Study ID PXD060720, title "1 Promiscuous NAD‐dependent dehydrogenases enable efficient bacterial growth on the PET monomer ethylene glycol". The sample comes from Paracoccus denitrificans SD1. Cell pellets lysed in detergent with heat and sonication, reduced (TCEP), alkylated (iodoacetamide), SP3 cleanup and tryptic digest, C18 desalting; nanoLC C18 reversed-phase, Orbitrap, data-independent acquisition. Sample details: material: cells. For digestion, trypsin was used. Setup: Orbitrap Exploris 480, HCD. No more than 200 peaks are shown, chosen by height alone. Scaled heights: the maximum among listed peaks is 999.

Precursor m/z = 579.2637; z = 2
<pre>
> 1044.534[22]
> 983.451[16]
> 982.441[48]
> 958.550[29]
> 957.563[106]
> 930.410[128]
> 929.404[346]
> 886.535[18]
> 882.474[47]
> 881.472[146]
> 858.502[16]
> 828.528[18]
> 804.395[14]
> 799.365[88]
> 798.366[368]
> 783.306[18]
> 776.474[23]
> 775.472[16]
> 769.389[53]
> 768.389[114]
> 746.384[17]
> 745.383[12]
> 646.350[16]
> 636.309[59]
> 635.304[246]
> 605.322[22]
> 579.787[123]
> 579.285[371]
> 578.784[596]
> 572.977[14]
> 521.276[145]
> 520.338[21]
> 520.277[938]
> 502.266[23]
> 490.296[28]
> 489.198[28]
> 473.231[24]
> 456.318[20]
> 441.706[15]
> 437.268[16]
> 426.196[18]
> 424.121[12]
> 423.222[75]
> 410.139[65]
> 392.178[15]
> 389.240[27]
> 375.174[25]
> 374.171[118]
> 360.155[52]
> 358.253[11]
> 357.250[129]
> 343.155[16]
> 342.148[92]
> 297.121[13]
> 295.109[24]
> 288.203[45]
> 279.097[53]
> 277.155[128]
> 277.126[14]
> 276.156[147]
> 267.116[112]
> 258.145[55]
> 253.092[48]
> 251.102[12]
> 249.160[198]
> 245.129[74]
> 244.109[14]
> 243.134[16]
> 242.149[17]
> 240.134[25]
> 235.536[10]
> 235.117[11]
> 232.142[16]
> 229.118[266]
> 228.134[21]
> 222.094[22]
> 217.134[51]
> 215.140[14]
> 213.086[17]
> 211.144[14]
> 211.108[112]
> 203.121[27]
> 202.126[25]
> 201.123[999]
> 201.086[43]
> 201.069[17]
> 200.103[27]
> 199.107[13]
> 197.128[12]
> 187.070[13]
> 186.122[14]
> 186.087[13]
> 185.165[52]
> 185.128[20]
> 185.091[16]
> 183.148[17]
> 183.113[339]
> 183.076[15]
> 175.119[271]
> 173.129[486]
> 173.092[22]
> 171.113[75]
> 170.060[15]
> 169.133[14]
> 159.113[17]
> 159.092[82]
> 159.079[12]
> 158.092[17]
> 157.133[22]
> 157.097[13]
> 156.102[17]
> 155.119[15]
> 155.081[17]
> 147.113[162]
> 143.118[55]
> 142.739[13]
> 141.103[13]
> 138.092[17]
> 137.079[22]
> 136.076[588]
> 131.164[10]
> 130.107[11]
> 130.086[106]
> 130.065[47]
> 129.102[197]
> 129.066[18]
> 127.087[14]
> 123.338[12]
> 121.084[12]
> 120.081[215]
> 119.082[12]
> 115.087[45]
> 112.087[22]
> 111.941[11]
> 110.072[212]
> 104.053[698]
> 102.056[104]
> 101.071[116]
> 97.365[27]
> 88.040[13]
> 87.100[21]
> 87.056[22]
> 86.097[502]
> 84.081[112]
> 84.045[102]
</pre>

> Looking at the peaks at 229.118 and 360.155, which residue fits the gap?
The match is methionine (M): gap 131.037, residue mass 131.040.

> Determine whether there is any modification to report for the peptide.
No modifications to list.

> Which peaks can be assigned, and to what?
84.045: Imm-E-18; 84.081: Imm-K-17; 88.040: Imm-D; 102.056: a1; 104.053: Imm-M; 120.081: Imm-F; 121.084: Imm-F M+1; 129.102: y1-18; 130.086: y1-17; 130.107: y1-18 M+1; 136.076: Imm-Y; 137.079: Imm-Y M+1; 147.113: y1; 185.091: int(DP-28); 201.123: a2; 202.126: a2 M+1; 211.108: b2-18; 213.086: int(DP); 217.134: int(PF-28); 229.118: b2; 245.129: int(PF); 251.102: int(YD-28); 258.145: y2-18; 267.116: int(MY-28); 276.156: y2; 279.097: int(YD); 295.109: int(MY); 342.148: b3-18; 343.155: b3-18 M+1; 360.155: b3; 374.171: int(PFE); 375.174: int(PFE) M+1; 410.139: int(MYD); 423.222: y3; 489.198: int(DPFE); 502.266: y4-18; 520.277: y4; 521.276: y4 M+1; 635.304: y5; 636.309: y5 M+1; 798.366: y6; 799.365: y6 M+1; 929.404: y7; 930.410: y7 M+1

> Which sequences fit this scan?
{"EVMYDPFEK": "high, 99%"}
Further peaks fit a co-eluting peptide: LYLYDTTLR (2+), giving 175.119: y1; 277.155: b2; 288.203: y2; 490.296: y4; 605.322: y5; 768.389: y6; 881.472: y7; 1044.534: y8